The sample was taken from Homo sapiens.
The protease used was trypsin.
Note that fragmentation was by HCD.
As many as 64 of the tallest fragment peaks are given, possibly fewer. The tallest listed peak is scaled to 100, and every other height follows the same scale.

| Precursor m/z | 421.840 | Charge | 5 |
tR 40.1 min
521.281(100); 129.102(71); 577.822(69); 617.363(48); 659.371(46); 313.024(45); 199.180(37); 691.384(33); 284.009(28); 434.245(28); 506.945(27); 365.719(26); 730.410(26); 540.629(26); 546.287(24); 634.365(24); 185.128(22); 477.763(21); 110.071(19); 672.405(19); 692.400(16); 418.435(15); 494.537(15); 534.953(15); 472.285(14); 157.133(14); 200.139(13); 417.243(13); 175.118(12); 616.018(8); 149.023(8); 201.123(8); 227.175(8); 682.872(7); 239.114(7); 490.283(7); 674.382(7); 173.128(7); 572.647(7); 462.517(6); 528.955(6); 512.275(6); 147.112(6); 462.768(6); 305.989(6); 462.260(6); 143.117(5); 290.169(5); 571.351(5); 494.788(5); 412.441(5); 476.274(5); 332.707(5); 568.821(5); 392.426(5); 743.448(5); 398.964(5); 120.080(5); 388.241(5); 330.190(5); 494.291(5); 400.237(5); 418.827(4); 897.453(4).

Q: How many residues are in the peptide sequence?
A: It has 19 residues.

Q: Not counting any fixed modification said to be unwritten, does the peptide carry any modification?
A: No modification to report.

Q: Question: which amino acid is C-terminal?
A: The residue is arginine (R).

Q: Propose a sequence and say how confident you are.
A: MKLLTHNLLSSHVRGVGSR
Confidence in the match: firm, 99%
Next best: none found

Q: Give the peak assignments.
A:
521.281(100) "y10(2+)"; 129.102(71) "?"; 577.822(69) "y11(2+)"; 617.363(48) "?"; 659.371(46) "?"; 313.024(45) "?"; 199.180(37) "int. LL-CO"; 691.384(33) "y13(2+)"; 284.009(28) "?"; 434.245(28) "y8(2+)"; 506.945(27) "y14(3+)"; 365.719(26) "y7(2+)"; 730.410(26) "?"; 540.629(26) "y15(3+)"; 546.287(24) "?"; 634.365(24) "y12(2+)"; 185.128(22) "?"; 477.763(21) "y9(2+)"; 110.071(19) "immonium H"; 672.405(19) "?"; 692.400(16) "?"; 418.435(15) "p-NH3(5+)"; 494.537(15) "?"; 534.953(15) "?"; 472.285(14) "?"; 157.133(14) "?"; 200.139(13) "?"; 417.243(13) "?"; 175.118(12) "y1"; 616.018(8) "y17(3+)"; 149.023(8) "?"; 201.123(8) "int. LS"; 227.175(8) "int. LL"; 682.872(7) "y13-NH3(2+)"; 239.114(7) "int. TH"; 490.283(7) "?"; 674.382(7) "?"; 173.128(7) "int. LS-CO"; 572.647(7) "?"; 462.517(6) "?"; 528.955(6) "?"; 512.275(6) "y10-H2O(2+)"; 147.112(6) "?"; 462.768(6) "?"; 305.989(6) "?"; 462.260(6) "?"; 143.117(5) "?"; 290.169(5) "?"; 571.351(5) "?"; 494.788(5) "?"; 412.441(5) "?"; 476.274(5) "b8(2+)"; 332.707(5) "?"; 568.821(5) "y11-H2O(2+)"; 392.426(5) "?"; 743.448(5) "?"; 398.964(5) "?"; 120.080(5) "?"; 388.241(5) "?"; 330.190(5) "?"; 494.291(5) "?"; 400.237(5) "?"; 418.827(4) "?"; 897.453(4) "?".

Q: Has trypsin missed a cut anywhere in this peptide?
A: 2, on the C-terminal side of K2 and R14.

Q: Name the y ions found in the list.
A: y1, y7, y8, y9, y10, y11, y12, y13, y14, y15 and y17.